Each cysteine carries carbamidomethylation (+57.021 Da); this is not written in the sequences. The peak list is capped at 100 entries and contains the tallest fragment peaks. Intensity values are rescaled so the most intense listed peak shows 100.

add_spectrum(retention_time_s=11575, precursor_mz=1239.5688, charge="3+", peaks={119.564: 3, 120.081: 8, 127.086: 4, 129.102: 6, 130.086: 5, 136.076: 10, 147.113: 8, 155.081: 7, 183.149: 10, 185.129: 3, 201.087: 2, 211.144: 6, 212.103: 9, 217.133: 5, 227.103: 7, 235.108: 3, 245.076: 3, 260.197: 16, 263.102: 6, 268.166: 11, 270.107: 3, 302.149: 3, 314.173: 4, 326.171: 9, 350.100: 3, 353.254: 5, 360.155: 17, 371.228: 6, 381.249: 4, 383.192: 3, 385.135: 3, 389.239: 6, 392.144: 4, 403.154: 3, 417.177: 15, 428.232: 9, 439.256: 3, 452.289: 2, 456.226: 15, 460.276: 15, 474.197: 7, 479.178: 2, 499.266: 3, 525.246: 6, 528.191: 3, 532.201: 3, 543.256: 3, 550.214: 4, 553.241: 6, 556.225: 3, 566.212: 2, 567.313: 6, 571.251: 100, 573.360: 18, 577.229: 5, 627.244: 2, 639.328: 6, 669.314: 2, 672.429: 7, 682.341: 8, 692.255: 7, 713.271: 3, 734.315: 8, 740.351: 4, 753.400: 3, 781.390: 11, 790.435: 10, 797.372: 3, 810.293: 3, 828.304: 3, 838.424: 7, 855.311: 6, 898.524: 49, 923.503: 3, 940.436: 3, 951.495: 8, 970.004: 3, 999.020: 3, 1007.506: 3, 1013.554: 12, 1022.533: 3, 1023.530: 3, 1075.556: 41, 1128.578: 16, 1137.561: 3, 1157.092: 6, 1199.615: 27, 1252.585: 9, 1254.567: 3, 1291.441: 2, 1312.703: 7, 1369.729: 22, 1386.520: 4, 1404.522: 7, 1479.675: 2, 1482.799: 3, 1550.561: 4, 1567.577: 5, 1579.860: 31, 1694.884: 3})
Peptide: FDESAYDSM(+15.99)DNLYPGGPFDPLGLADDPEVLAELK
Estimated confidence: 99%
Alternative assignments: n/a
PTMs: oxidation on M9 | Monoisotopic mass: 3715.6764 Da | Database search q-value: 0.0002 | Observed mass: 3715.685 Da | Order not fixed by the main ion series: F1-D2, S8-N11, P14-G16, P17-F18, P27-E28
Labelled peaks: y1 (147.11) | y2 (260.20) | y3 (389.24) | y4 (460.28) | y5 (573.36) | y6 (672.43) | y8 (898.52) | y9 (1013.55) | y10 (1128.58) | y11 (1199.62) | y12 (1312.70) | y13 (1369.73) | y14 (1482.80) | y15 (1579.86) | y15^2 (790.44) | y16 (1694.88) | y18^2 (970.00) | y21^2 (1075.56) | y22^2 (1157.09) | b2 (263.10) | b3 (392.14) | b4 (479.18) | b5 (550.21) | b6 (713.27) | b7 (828.30) | b11 (1291.44) | b12 (1404.52) | b13 (1567.58) | y1-H2O (129.10) | y1-NH3 (130.09) | y3-H2O (371.23) | b5-H2O (532.20) | b7-H2O (810.29) | b12-H2O (1386.52) | b13-NH3 (1550.56) | a2 (235.11) | internal PG-CO (127.09) | internal PG (155.08) | internal PL-CO (183.15) | internal LA (185.13) | internal AE (201.09) | internal PL (211.14) | internal PGG (212.10) | internal PE (227.10) | internal DE (245.08) | internal PLG (268.17) | internal GPF (302.15) | internal LAE (314.17) | internal DPL (326.17) | internal DSM(+15.99) (350.10) | internal PFD (360.16) | internal PLGL (381.25) | internal DPLG (383.19) | internal GPFD (417.18) | internal PEVL (439.26) | internal PLGLA (452.29) | internal PGGPF (456.23) | internal PLGLAD (567.31) | internal PGGPFD (571.25) | Imm-F (120.08) | Imm-Y (136.08)

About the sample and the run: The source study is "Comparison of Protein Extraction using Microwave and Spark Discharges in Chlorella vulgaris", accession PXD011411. Organism(s): Chlorella vulgaris. Digestion enzyme: trypsin. Tandem mass spectra were obtained on Q Exactive by means of HCD fragmentation.